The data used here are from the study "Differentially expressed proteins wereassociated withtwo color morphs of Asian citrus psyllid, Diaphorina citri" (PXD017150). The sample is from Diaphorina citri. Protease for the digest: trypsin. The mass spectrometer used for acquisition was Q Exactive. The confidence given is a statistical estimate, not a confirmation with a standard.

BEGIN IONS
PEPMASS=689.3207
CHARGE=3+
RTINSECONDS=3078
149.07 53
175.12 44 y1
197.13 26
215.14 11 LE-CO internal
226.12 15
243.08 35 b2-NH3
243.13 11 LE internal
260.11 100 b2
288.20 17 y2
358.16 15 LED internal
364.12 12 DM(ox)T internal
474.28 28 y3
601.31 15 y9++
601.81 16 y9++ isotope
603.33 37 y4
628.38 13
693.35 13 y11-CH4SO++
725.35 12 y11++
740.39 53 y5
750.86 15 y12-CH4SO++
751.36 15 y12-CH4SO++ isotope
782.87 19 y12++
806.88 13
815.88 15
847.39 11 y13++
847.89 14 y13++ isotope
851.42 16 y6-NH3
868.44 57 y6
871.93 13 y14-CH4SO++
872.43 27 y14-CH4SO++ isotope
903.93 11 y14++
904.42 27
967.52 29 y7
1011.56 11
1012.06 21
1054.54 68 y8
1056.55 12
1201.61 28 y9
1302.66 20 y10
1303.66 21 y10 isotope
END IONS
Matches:
  MQLEDM(ox)TFSVQHEWIR (prob. 99%)
Formula: C90H136N24O28S2
Precursor error: +0.3 ppm
Matched intensity: 79%
Bonds covered: 14 of 15
Precursor neutral mass: 2064.940 Da
Residues the ladder does not order: M1-Q2